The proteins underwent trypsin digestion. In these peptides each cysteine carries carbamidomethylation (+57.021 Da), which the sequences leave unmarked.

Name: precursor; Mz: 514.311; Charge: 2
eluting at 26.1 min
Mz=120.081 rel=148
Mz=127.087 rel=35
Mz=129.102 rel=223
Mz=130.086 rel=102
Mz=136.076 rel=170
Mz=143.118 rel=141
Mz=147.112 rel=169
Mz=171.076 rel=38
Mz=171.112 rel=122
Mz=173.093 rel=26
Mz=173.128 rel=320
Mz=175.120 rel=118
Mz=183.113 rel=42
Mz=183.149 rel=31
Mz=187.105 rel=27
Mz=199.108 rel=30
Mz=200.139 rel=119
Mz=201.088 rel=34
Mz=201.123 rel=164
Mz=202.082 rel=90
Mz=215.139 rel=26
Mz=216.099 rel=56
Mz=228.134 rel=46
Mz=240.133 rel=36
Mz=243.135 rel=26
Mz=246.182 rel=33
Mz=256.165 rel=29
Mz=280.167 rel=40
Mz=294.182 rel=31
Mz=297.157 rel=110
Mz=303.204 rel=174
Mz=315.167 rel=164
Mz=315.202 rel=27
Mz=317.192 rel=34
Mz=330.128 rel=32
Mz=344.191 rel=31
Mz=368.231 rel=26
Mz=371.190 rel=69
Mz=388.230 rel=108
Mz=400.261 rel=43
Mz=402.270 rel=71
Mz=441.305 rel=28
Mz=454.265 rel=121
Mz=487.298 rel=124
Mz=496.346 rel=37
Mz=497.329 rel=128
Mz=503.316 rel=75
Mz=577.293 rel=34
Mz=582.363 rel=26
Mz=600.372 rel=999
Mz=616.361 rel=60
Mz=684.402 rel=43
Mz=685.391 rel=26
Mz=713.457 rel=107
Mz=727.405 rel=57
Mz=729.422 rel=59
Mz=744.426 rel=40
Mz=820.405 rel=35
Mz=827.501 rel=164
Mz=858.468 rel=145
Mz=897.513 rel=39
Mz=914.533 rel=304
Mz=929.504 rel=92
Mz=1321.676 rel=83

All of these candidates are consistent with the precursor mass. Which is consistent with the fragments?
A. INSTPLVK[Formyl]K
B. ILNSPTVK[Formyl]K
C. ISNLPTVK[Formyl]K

Option C. Ion types: b and y; matched: 7 for A, 6 for B and 10 for C.

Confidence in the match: probable
Ions assigned: 147.112: y1 | 303.204: y2 | 402.270: y3 | 503.316: y4 | 600.372: y5 | 713.457: y6 | 827.501: y7 | 914.533: y8 | 201.123: b2 | 315.167: b3 | 129.102: y1-H2O | 130.086: y1-NH3 | 582.363: y5-H2O | 897.513: y8-NH3 | 183.113: b2-H2O | 297.157: b3-H2O | 173.128: a2 | 171.112: int PT-CO | 199.108: int PT | 200.139: int NL-CO | 202.082: int SN | 228.134: int NL | 256.165: int VK[Formyl] | 454.265: int PTVK[Formyl]